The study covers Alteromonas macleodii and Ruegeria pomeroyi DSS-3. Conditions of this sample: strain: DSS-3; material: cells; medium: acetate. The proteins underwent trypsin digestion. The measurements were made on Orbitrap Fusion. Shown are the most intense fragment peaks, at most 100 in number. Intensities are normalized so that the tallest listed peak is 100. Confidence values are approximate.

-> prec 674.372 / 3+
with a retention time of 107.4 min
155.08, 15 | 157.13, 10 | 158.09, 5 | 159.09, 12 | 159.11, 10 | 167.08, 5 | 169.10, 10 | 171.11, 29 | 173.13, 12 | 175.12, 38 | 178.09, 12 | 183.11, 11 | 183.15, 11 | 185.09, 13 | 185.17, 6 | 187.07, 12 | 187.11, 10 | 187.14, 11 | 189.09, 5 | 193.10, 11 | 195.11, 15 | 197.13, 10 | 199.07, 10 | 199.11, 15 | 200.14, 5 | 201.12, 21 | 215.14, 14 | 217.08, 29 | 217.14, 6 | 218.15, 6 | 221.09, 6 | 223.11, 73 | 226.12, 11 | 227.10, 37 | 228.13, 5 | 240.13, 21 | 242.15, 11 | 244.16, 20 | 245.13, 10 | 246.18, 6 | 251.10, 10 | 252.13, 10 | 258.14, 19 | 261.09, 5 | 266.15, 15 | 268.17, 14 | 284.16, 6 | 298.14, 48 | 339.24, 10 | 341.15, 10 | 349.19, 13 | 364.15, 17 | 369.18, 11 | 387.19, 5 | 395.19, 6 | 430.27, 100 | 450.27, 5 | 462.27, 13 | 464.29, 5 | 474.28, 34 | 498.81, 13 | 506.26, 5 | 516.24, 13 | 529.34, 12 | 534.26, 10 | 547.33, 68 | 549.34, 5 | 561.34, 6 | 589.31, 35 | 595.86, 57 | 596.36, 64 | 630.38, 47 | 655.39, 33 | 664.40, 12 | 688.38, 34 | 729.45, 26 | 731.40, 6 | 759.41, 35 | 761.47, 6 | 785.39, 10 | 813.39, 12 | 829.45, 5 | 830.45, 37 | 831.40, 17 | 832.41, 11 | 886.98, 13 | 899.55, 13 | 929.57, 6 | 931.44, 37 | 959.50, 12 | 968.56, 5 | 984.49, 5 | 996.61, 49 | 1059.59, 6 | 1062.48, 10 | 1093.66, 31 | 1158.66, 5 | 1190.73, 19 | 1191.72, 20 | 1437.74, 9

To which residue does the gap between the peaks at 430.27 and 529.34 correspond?
Observed 99.07, residue mass 99.07, matched to valine (V).

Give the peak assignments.
246.18: y2, 430.27: y4, 529.34: y5, 630.38: y6, 729.45: y7, 899.55: y9, 996.61: y10, 498.81: y10++, 1093.66: y11, 547.33: y11++, 595.86: y12++, 171.11: b2, 258.14: b3, 387.19: b4, 534.26: b5, 831.40: b8, 240.13: b3-H2O, 369.18: b4-H2O, 516.24: b5-H2O, 506.26: a5, 252.13: internal PPG, 266.15: internal APP, 268.17: internal PGL, 284.16: internal VPS, 298.14: internal PEA, 349.19: internal PPPG, 364.15: internal SEF, 395.19: internal PEAP, 462.27: internal PPPGL, 464.29: internal PPGLV, 561.34: internal PPPGLV, 596.36: y12++ isotope

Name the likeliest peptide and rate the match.
#1 GLSEFPEAPPPGLVTVPSVK 0.99

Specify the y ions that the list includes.
y2, y4, y5, y6, y7, y9, y10, y11 and y12.